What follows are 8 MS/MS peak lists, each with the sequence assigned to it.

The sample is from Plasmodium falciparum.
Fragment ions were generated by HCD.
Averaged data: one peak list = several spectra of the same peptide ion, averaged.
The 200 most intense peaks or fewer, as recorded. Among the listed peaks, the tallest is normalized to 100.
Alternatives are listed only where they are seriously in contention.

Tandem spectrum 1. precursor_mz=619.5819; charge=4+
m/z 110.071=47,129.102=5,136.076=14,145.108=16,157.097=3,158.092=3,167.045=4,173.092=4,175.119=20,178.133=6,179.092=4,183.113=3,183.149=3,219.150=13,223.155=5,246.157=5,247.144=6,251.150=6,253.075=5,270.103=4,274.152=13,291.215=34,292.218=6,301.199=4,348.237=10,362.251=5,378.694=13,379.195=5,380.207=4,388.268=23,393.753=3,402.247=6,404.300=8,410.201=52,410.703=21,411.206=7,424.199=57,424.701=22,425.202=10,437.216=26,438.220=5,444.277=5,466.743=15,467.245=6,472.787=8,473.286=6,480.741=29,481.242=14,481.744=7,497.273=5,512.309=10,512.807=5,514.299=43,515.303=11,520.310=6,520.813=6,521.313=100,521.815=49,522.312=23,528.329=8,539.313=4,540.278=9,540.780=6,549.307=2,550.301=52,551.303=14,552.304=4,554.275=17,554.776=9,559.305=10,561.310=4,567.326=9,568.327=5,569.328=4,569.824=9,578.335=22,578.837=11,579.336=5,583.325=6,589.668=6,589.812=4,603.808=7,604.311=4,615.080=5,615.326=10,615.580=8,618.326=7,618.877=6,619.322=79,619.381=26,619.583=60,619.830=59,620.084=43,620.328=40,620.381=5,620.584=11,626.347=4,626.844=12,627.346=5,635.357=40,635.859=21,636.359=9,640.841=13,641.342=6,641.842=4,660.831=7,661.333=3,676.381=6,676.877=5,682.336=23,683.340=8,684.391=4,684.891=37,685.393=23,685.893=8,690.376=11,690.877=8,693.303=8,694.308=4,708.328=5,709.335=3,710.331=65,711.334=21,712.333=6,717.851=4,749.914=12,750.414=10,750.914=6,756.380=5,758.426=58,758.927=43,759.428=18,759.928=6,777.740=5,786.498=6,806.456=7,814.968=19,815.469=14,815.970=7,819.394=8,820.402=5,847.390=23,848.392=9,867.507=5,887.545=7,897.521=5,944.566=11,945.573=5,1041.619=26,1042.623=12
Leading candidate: (+144.10)-EYLC(+57.02)HLFVNNPGTK(+144.10)PLER (prob. 99%)
Order not fixed by the main ion series: P15-E17
Assigned peaks: 110.07 [immonium H], 136.08 [immonium Y], 145.11 [tag ion], 158.09 [y1-NH3], 175.12 [y1], 219.15 [internal FV-CO], 223.16 [internal HL-CO], 246.16 [a1], 247.14 [internal FV], 251.15 [internal HL], 274.15 [b1], 393.75 [y5++], 424.20 [b5++], 424.70 [b5++ iso1], 425.20 [b5++ iso2], 437.22 [b2], 438.22 [b2 iso1], 444.28 [y6++], 472.79 [y7++], 473.29 [y7++ iso1], 480.74 [b6++], 481.24 [b6++ iso1], 481.74 [b6++ iso2], 497.27 [y4-NH3], 512.31 [y8-H2O++], 512.81 [y8-H2O++ iso1], 514.30 [y4], 515.30 [y4 iso1], 521.31 [y8++], 521.82 [y8++ iso1], 522.31 [y8++ iso2], 528.33 [internal PGTK(+144.10)], 550.30 [b3], 551.30 [y17++++], 554.28 [b7++], 554.78 [b7++ iso1], 569.82 [y9-NH3++], 578.34 [y9++], 578.84 [y9++ iso1], 579.34 [y9++ iso2], 603.81 [b8++], 604.31 [b8++ iso1], 615.08 [precursor-H2O++++], 615.33 [precursor-NH3++++], 615.58 [precursor-NH3++++ iso1], 619.58 [precursor++++], 619.83 [precursor++++ iso1], 620.08 [precursor++++ iso2], 620.33 [precursor++++ iso3], 626.35 [y10-H2O++], 626.84 [y10-NH3++], 627.35 [y10-NH3++ iso1], 635.36 [y10++], 635.86 [y10++ iso1], 636.36 [y10++ iso2], 660.83 [b9++], 661.33 [b9++ iso1], 676.38 [y11-NH3++], 676.88 [y11-NH3++ iso1], 682.34 [a4], 683.34 [a4 iso1], 684.89 [y11++], 685.39 [y11++ iso1], 685.89 [y11++ iso2], 710.33 [b4], 711.33 [b4 iso1], 712.33 [b4 iso2], 717.85 [b10++], 749.91 [y12-NH3++], 750.41 [y12-NH3++ iso1], 750.91 [y12-NH3++ iso2], 758.43 [y12++], 758.93 [y12++ iso1], 759.43 [y12++ iso2], 759.93 [y12++ iso3], 786.50 [y5], 806.46 [y13-NH3++], 814.97 [y13++], 815.47 [y13++ iso1], 815.97 [y13++ iso2], 819.39 [a5], 820.40 [a5 iso1], 847.39 [b5], 848.39 [b5 iso1], 887.55 [y6], 944.57 [y7], 945.57 [y7 iso1], 1041.62 [y8], 1042.62 [y8 iso1]

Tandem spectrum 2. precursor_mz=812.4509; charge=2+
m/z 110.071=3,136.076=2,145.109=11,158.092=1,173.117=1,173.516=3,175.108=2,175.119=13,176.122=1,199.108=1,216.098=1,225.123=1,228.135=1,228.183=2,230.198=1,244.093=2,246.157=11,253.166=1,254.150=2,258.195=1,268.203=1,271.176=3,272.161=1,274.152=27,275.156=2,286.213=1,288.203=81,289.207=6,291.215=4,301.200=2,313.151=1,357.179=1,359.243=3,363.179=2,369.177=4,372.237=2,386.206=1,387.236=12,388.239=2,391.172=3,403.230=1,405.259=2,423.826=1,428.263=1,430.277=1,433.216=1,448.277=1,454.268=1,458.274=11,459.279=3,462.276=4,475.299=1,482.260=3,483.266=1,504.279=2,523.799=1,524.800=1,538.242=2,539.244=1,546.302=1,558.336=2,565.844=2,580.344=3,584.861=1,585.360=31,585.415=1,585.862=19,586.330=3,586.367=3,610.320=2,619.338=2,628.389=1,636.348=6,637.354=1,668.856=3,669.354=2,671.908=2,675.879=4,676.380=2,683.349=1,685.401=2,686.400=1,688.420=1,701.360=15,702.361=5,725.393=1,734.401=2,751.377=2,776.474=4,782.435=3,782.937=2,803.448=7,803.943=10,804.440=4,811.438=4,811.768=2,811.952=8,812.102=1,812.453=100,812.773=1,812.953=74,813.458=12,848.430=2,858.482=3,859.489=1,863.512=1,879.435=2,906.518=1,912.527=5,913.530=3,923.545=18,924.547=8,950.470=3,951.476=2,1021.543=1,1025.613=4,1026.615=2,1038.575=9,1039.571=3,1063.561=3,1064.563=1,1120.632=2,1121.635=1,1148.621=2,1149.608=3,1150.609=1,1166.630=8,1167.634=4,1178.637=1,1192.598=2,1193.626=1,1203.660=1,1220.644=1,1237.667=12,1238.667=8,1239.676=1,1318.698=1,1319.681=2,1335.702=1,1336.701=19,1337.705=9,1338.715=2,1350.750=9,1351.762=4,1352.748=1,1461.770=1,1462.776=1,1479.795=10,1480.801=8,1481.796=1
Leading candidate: (+144.10)-EIAQDFK(+144.10)TDLR (prob. 99%)
Order not fixed by the main ion series: none
Assigned peaks: 145.11 [tag ion], 158.09 [y1-NH3], 175.12 [y1], 176.12 [y1 iso1], 216.10 [internal QD-CO], 244.09 [internal QD], 246.16 [a1], 271.18 [y2-NH3], 274.15 [b1], 275.16 [b1 iso1], 288.20 [y2], 289.21 [y2 iso1], 359.24 [a2], 386.21 [y3-NH3], 387.24 [b2], 388.24 [b2 iso1], 403.23 [y3], 430.28 [a3], 458.27 [b3], 459.28 [b3 iso1], 462.28 [y6++], 504.28 [y4], 558.34 [a4], 586.33 [b4], 619.34 [y9++], 636.35 [internal DFK(+144.10)T], 637.35 [internal DFK(+144.10)T iso1], 668.86 [b9++], 669.35 [b9++ iso1], 675.88 [y10++], 676.38 [y10++ iso1], 683.35 [b5-H2O], 701.36 [b5], 702.36 [b5 iso1], 725.39 [b10++], 776.47 [y5], 803.45 [precursor-H2O++], 803.94 [precursor-NH3++], 804.44 [precursor-NH3++ iso1], 812.45 [precursor++], 812.95 [precursor++ iso1], 813.46 [precursor++ iso2], 848.43 [b6], 906.52 [y6-NH3], 923.55 [y6], 924.55 [y6 iso1], 1021.54 [y7-NH3], 1038.58 [y7], 1039.57 [y7 iso1], 1120.63 [b7], 1121.64 [b7 iso1], 1148.62 [y8-H2O], 1149.61 [y8-NH3], 1150.61 [y8-NH3 iso1], 1166.63 [y8], 1167.63 [y8 iso1], 1203.66 [b8-H2O], 1220.64 [y9-NH3], 1237.67 [y9], 1238.67 [y9 iso1], 1239.68 [y9 iso2], 1318.70 [b9-H2O], 1319.68 [b9-NH3], 1336.70 [b9], 1337.71 [b9 iso1], 1338.72 [b9 iso2], 1350.75 [y10], 1351.76 [y10 iso1], 1352.75 [y10 iso2]

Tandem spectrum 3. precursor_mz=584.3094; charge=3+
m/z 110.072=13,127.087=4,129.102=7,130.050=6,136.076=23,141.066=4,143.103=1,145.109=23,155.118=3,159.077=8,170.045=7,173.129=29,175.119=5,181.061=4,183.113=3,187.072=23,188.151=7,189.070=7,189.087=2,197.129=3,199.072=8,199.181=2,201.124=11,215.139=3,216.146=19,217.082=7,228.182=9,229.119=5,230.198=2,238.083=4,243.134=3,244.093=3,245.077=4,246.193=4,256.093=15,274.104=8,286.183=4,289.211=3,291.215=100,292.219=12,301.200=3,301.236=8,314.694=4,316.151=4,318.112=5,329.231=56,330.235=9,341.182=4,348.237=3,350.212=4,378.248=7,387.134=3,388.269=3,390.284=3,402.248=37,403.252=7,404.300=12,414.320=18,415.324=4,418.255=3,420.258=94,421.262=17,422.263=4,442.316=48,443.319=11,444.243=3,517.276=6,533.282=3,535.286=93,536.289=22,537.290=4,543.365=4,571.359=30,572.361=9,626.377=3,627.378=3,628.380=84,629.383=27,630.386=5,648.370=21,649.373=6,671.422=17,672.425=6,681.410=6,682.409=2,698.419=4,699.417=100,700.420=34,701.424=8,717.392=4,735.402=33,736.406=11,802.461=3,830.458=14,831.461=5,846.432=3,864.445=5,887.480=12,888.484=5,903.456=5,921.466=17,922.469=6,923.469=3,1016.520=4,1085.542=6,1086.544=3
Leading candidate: (+144.10)-ALIEGAMGESIDEK(+144.10) (prob. 99%)
Order not fixed by the main ion series: none
Assigned peaks: 145.11 [tag ion], 159.08 [internal EG-CO], 173.13 [internal SI-CO], 183.11 [internal SI-H2O], 187.07 [internal EG], 188.15 [a1], 189.07 [internal MG], 189.09 [internal ES-CO], 199.07 [internal ES-H2O], 201.12 [internal SI], 215.14 [internal IE-CO], 216.15 [b1], 217.08 [internal ES], 229.12 [internal ID], 243.13 [internal IE], 245.08 [internal DE], 256.09 [internal GES-H2O], 274.10 [internal GES], 291.22 [y1], 292.22 [y1 iso1], 301.24 [a2], 316.15 [internal SID], 318.11 [internal MGE], 329.23 [b2], 330.24 [b2 iso1], 402.25 [y2-H2O], 403.25 [y2-H2O iso1], 414.32 [a3], 415.32 [a3 iso1], 420.26 [y2], 421.26 [y2 iso1], 422.26 [y2 iso2], 442.32 [b3], 443.32 [b3 iso1], 517.28 [y3-H2O], 535.29 [y3], 536.29 [y3 iso1], 537.29 [y3 iso2], 543.37 [a4], 571.36 [b4], 572.36 [b4 iso1], 628.38 [b5], 629.38 [b5 iso1], 630.39 [b5 iso2], 648.37 [y4], 649.37 [y4 iso1], 671.42 [a6], 672.43 [a6 iso1], 681.41 [b6-H2O], 682.41 [b6-H2O iso1], 699.42 [b6], 700.42 [b6 iso1], 701.42 [b6 iso2], 717.39 [y5-H2O], 735.40 [y5], 736.41 [y5 iso1], 802.46 [a7], 830.46 [b7], 831.46 [b7 iso1], 846.43 [y6-H2O], 864.45 [y6], 887.48 [b8], 888.48 [b8 iso1], 903.46 [y7-H2O], 921.47 [y7], 922.47 [y7 iso1], 923.47 [y7 iso2], 1016.52 [b9], 1085.54 [b10-H2O], 1086.54 [b10-H2O iso1]

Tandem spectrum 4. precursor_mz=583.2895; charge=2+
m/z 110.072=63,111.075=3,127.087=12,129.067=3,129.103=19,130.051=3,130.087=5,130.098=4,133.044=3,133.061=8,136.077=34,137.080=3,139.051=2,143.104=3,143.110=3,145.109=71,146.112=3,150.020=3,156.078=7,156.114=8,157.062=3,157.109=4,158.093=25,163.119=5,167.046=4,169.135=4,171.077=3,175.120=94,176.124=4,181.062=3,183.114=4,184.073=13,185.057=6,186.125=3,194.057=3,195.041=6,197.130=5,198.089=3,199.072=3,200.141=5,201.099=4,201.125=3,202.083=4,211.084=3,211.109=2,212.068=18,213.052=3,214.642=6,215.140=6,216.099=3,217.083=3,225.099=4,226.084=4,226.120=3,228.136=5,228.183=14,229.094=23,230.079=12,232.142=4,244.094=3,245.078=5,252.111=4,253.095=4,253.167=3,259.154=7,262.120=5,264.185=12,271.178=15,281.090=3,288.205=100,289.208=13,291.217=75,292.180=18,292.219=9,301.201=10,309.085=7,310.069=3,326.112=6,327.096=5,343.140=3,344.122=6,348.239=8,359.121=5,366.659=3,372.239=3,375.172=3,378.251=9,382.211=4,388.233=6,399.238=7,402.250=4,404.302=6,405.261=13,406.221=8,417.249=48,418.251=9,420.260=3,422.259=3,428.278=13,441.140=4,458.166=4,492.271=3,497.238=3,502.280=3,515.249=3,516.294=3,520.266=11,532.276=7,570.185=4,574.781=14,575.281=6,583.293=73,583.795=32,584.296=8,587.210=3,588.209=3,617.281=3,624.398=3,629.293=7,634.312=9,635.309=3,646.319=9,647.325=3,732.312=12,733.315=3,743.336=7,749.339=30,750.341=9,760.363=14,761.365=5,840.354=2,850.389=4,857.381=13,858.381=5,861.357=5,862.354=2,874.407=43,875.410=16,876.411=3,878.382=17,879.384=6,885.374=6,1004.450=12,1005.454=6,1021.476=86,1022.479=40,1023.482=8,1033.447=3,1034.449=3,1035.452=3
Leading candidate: (+144.10)-FNNNDEIR (prob. 99%)
Order not fixed by the main ion series: none
Assigned peaks: 145.11 [tag ion], 146.11 [tag ion iso1], 157.11 [y1-H2O], 158.09 [y1-NH3], 175.12 [y1], 176.12 [y1 iso1], 201.10 [internal NN-CO], 202.08 [internal ND-CO], 217.08 [internal DE-CO], 229.09 [internal NN], 230.08 [internal ND], 245.08 [internal DE], 264.19 [a1], 271.18 [y2-NH3], 288.21 [y2], 289.21 [y2 iso1], 292.18 [b1], 343.14 [internal NNN], 344.12 [internal NND], 359.12 [internal NDE], 399.24 [y3-H2O], 406.22 [b2], 417.25 [y3], 418.25 [y3 iso1], 458.17 [internal NNND], 492.27 [a3], 515.25 [y4-NH3], 520.27 [b3], 532.28 [y4], 574.78 [precursor-NH3++], 575.28 [precursor-NH3++ iso1], 583.29 [precursor++], 583.80 [precursor++ iso1], 584.30 [precursor++ iso2], 617.28 [b4-NH3], 629.29 [y5-NH3], 634.31 [b4], 635.31 [b4 iso1], 646.32 [y5], 647.33 [y5 iso1], 732.31 [b5-NH3], 733.32 [b5-NH3 iso1], 743.34 [y6-NH3], 749.34 [b5], 750.34 [b5 iso1], 760.36 [y6], 761.37 [y6 iso1], 850.39 [a6], 857.38 [y7-NH3], 858.38 [y7-NH3 iso1], 861.36 [b6-NH3], 862.35 [b6-NH3 iso1], 874.41 [y7], 875.41 [y7 iso1], 876.41 [y7 iso2], 878.38 [b6], 879.38 [b6 iso1]

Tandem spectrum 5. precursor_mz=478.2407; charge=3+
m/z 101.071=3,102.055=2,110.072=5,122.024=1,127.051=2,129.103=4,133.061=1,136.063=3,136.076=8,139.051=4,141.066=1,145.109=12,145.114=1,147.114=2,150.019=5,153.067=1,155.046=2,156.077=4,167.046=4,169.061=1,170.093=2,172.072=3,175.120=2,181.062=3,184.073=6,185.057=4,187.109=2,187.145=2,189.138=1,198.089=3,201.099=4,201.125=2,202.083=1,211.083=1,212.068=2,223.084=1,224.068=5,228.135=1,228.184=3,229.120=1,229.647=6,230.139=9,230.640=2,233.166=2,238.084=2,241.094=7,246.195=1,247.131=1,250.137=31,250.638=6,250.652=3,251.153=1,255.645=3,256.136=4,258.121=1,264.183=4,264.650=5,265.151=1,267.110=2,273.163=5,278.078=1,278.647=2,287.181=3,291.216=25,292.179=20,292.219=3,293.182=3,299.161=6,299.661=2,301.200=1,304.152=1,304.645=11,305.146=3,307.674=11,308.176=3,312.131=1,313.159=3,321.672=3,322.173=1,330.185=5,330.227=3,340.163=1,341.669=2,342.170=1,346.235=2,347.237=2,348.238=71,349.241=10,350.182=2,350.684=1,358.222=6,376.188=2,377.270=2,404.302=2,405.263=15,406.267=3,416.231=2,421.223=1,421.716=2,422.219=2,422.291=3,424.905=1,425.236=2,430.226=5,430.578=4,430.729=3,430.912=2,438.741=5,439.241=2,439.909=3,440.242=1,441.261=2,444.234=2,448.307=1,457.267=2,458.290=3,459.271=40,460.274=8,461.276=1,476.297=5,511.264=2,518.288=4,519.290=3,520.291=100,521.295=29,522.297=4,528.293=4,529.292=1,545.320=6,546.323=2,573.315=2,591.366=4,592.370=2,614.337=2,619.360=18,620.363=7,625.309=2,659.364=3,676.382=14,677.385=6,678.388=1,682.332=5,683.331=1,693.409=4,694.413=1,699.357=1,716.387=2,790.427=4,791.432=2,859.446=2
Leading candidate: (+144.10)-FIDVGNS(+79.97)QGK(+144.10) (prob. 99%)
Order not fixed by the main ion series: none
Assigned peaks: 101.07 [immonium Q], 145.11 [tag ion], 172.07 [internal GN], 201.13 [internal ID-CO], 229.12 [internal ID], 230.14 [y3-NH3++], 230.64 [y3-NH3++ iso1], 264.18 [a1], 273.16 [y4-H3PO4++], 291.22 [y1], 292.18 [b1], 292.22 [y1 iso1], 293.18 [b1 iso1], 305.15 [y7+++], 330.19 [y5-H3PO4++], 330.23 [y2-H2O], 348.24 [y2], 349.24 [y2 iso1], 377.27 [a2], 405.26 [b2], 406.27 [b2 iso1], 458.29 [y3-H2O], 459.27 [y3-NH3], 460.27 [y3-NH3 iso1], 461.28 [y3-NH3 iso2], 476.30 [y3], 520.29 [b3], 521.30 [b3 iso1], 522.30 [b3 iso2], 545.32 [y4-H3PO4], 546.32 [y4-H3PO4 iso1], 591.37 [a4], 592.37 [a4 iso1], 619.36 [b4], 620.36 [b4 iso1], 659.36 [y5-H3PO4], 676.38 [b5], 677.39 [b5 iso1], 678.39 [b5 iso2], 716.39 [y6-H3PO4], 790.43 [b6], 791.43 [b6 iso1], 859.45 [b7-H3PO4]

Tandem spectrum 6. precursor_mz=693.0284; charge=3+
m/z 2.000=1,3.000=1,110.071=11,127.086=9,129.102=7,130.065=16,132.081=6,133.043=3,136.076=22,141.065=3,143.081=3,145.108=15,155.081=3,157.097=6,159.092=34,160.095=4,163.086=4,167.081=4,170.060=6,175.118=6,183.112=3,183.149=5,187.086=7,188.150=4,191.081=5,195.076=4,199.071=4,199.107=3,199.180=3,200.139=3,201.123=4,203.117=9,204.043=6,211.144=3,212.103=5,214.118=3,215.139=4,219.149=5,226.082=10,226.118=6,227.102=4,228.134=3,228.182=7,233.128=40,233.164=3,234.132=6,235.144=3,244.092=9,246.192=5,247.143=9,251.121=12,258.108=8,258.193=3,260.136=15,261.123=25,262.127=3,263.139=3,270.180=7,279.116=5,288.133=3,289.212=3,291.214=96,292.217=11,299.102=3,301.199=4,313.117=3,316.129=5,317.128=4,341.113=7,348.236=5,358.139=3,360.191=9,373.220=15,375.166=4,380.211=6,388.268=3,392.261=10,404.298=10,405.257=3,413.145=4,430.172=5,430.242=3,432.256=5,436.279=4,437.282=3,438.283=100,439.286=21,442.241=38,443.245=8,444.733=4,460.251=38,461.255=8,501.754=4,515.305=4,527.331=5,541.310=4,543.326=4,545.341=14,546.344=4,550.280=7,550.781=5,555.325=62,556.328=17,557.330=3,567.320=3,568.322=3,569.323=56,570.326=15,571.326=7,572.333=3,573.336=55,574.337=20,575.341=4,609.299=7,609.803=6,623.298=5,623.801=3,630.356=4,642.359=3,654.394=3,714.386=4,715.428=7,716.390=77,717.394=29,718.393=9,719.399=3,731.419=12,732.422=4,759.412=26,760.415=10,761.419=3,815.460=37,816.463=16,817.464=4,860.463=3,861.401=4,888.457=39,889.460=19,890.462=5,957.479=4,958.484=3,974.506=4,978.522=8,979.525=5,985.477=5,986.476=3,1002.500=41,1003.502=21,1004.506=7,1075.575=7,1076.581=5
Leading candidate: (+144.10)-DLSLWENPYVFMFK(+144.10) (prob. 99%)
Order not fixed by the main ion series: none
Assigned peaks: 136.08 [immonium Y], 145.11 [tag ion], 159.09 [immonium W], 160.10 [immonium W iso1], 183.11 [internal LS-H2O], 201.12 [internal LS], 212.10 [internal NP], 219.15 [internal VF-CO], 226.08 [internal EN-H2O], 233.13 [internal PY-CO], 234.13 [internal PY-CO iso1], 235.14 [internal YV-CO], 244.09 [internal EN], 247.14 [internal VF], 251.12 [internal FM-CO], 260.14 [b1], 261.12 [internal PY], 262.13 [internal PY iso1], 263.14 [internal YV], 279.12 [internal FM], 288.13 [internal WE-CO], 291.21 [y1], 292.22 [y1 iso1], 316.13 [internal WE], 360.19 [internal PYV], 373.22 [b2], 375.17 [internal NPY], 430.17 [internal WEN], 432.26 [a3], 438.28 [y2], 439.29 [y2 iso1], 442.24 [b3-H2O], 443.25 [b3-H2O iso1], 460.25 [b3], 461.26 [b3 iso1], 545.34 [a4], 546.34 [a4 iso1], 555.33 [b4-H2O], 556.33 [b4-H2O iso1], 557.33 [b4-H2O iso2], 569.32 [y3], 570.33 [y3 iso1], 571.33 [y3 iso2], 572.33 [y3 iso3], 573.34 [b4], 574.34 [b4 iso1], 575.34 [b4 iso2], 716.39 [y4], 717.39 [y4 iso1], 718.39 [y4 iso2], 719.40 [y4 iso3], 731.42 [a5], 732.42 [a5 iso1], 759.41 [b5], 760.42 [b5 iso1], 761.42 [b5 iso2], 815.46 [y5], 816.46 [y5 iso1], 817.46 [y5 iso2], 860.46 [a6], 888.46 [b6], 889.46 [b6 iso1], 890.46 [b6 iso2], 974.51 [a7], 978.52 [y6], 979.53 [y6 iso1], 985.48 [b7-NH3], 986.48 [b7-NH3 iso1], 1002.50 [b7], 1003.50 [b7 iso1], 1004.51 [b7 iso2], 1075.58 [y7], 1076.58 [y7 iso1]

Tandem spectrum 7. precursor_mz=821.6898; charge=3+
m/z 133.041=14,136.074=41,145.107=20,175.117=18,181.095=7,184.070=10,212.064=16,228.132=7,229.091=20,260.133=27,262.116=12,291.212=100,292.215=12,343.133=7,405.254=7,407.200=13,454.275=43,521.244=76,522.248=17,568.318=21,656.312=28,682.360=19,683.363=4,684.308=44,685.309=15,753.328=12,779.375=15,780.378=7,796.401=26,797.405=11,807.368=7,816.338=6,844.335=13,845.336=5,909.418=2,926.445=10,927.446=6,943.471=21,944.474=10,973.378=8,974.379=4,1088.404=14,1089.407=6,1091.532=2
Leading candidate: (+144.10)-DFNYC(+57.02)EDGNNFFNNNYK(+144.10) (prob. 99%)
Order not fixed by the main ion series: G8-F11
Assigned peaks: 133.04 [immonium C(cam)], 136.07 [immonium Y], 145.11 [tag ion], 229.09 [internal NN], 260.13 [b1], 262.12 [internal FN], 291.21 [y1], 292.22 [y1 iso1], 343.13 [internal NNN], 407.20 [b2], 454.28 [y2], 521.24 [b3], 522.25 [b3 iso1], 568.32 [y3], 656.31 [a4], 682.36 [y4], 683.36 [y4 iso1], 684.31 [b4], 685.31 [b4 iso1], 779.38 [y5-NH3], 780.38 [y5-NH3 iso1], 796.40 [y5], 797.41 [y5 iso1], 816.34 [a5], 844.34 [b5], 845.34 [b5 iso1], 926.45 [y6-NH3], 927.45 [y6-NH3 iso1], 943.47 [y6], 944.47 [y6 iso1], 973.38 [b6], 974.38 [b6 iso1], 1088.40 [b7], 1089.41 [b7 iso1]

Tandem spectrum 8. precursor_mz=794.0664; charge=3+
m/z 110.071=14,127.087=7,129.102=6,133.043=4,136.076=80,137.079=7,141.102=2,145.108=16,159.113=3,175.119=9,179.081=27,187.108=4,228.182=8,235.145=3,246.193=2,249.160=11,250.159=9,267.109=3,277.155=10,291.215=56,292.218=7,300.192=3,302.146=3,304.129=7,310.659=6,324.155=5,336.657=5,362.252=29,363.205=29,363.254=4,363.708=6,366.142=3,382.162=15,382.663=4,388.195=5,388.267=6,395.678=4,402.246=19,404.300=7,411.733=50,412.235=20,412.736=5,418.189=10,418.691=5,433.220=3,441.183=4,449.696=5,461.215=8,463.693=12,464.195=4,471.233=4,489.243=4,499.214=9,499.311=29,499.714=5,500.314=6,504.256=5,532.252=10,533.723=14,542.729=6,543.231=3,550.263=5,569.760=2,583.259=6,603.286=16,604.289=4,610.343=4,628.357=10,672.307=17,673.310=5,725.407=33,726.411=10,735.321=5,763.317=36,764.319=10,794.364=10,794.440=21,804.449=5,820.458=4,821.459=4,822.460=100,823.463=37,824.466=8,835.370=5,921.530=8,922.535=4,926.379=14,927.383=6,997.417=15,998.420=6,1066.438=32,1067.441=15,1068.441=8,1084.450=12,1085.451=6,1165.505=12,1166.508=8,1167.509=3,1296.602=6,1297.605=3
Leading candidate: (+144.10)-ENTNC(+57.02)YASVLYVPPEHAK(+144.10) (prob. 99%)
Order not fixed by the main ion series: E1-N2, V9-L10
Assigned peaks: 110.07 [immonium H], 133.04 [immonium C(cam)], 136.08 [immonium Y], 137.08 [immonium Y iso1], 145.11 [tag ion], 159.11 [internal SV-CO], 187.11 [internal SV], 249.16 [internal LY-CO], 250.16 [y3++], 267.11 [internal EH], 277.16 [internal LY], 291.22 [y1], 292.22 [y1 iso1], 300.19 [internal SVL], 324.16 [internal PPE], 362.25 [y2], 363.21 [y5++], 363.25 [y2 iso1], 363.71 [y5++ iso1], 388.20 [b2], 411.73 [y6++], 412.24 [y6++ iso1], 412.74 [y6++ iso2], 461.22 [internal PPEH], 471.23 [b3-H2O], 489.24 [b3], 499.31 [y3], 500.31 [y3 iso1], 532.25 [internal PPEHA], 603.29 [b4], 604.29 [b4 iso1], 610.34 [y4-H2O], 628.36 [y4], 725.41 [y5], 726.41 [y5 iso1], 735.32 [a5], 763.32 [b5], 764.32 [b5 iso1], 804.45 [y6-H2O], 822.46 [y6], 823.46 [y6 iso1], 824.47 [y6 iso2], 921.53 [y7], 922.54 [y7 iso1], 926.38 [b6], 927.38 [b6 iso1], 997.42 [b7], 998.42 [b7 iso1], 1066.44 [b8-H2O], 1067.44 [b8-H2O iso1], 1068.44 [b8-H2O iso2], 1084.45 [b8], 1085.45 [b8 iso1], 1165.51 [b9-H2O], 1166.51 [b9-H2O iso1], 1167.51 [b9-H2O iso2], 1296.60 [b10], 1297.61 [b10 iso1]